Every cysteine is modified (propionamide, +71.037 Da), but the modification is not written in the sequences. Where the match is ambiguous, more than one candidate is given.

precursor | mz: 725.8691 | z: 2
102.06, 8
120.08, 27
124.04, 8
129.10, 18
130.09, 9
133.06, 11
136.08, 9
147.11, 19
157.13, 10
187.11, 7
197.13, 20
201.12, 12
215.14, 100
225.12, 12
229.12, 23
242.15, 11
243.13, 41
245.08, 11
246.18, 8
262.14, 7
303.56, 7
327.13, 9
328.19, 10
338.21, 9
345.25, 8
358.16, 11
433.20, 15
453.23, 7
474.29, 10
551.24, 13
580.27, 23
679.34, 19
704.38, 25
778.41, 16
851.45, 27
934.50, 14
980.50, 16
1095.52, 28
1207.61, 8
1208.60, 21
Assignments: 102.06 a1, 120.08 imm F, 129.10 y1-H2O, 130.09 y1-NH3, 147.11 y1, 201.12 internal LD-CO, 215.14 a2, 225.12 b2-H2O, 229.12 internal LD, 243.13 b2, 245.08 internal DQ(deam), 246.18 y2, 328.19 internal EVV, 338.21 b3-H2O, 345.25 y3, 358.16 internal LDQ(deam), 453.23 b4-H2O, 474.29 y4, 704.38 y6, 851.45 y7, 980.50 y8, 1095.52 y9, 1208.60 y10
Best candidate: EILDQ(deam)FTEEVVK
How sure: confident
Mods: deamidation on Q5
Molecular formula: C65H103N13O24
Calculated monoisotopic mass: 1449.7239 Da
Backbone bonds with an ion: 9 of 11
Source protein: 4-trimethylaminobutyraldehyde dehydrogenase (ALDH9A1, Q2KJH9)
Species: Bos taurus
Residues the ladder does not order: E1-I2, T7-E8

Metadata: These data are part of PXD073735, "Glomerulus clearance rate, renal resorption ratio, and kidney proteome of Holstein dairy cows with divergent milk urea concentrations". The sample was taken from Bos taurus. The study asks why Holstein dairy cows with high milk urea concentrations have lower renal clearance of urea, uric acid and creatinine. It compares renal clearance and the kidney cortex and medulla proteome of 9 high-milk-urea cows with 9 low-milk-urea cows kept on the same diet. The sample: strain: German Holstein; material: kidney cortex and medulla; medium: total mixed ration, 15% crude protein. Digested with trypsin. Instrument = Q Exactive HF.